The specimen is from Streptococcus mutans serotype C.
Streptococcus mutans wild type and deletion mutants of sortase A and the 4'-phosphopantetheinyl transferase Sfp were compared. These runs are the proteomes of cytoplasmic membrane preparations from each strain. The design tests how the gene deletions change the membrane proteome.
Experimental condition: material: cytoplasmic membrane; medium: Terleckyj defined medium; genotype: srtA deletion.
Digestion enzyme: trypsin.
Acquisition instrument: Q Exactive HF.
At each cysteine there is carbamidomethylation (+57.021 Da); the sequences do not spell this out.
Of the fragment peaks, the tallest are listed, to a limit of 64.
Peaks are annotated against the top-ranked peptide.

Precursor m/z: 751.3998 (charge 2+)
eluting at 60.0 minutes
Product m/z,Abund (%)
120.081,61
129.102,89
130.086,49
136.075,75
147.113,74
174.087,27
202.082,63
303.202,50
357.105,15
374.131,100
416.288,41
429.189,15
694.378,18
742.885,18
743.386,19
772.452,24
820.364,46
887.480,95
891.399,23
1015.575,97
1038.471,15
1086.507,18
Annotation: 147.113 = y1 +K, 303.202 = y3 +GV, 416.288 = y4 +L, 772.452 = y7 +LNE, 887.480 = y8 +D, 1015.575 = y9 +K, 694.378 = y13++, 202.082 = b2 +NS, 374.131 = b4 +GD, 1086.507 = b10, 129.102 = y1-H2O, 130.086 = y1-NH3, 357.105 = b4-NH3, 174.087 = a2, 742.885 = precursor-NH3++, 743.386 = precursor-NH3++ isotope
Best hit: NSGDIKDLNELGVK
ID confidence: 99%
Calculated monoisotopic mass: 1500.7784 Da | Mass error: +4.4 ppm | Share of listed intensity explained: 77% | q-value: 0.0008 | Protein: Peptide ABC transporter substrate-binding protein (IGS65_006550, A0AAX1K1D8) | Residues: 151-164 | Species: Streptococcus mutans | Measured neutral mass: 1500.785 Da | Termini: one end was not made by the enzyme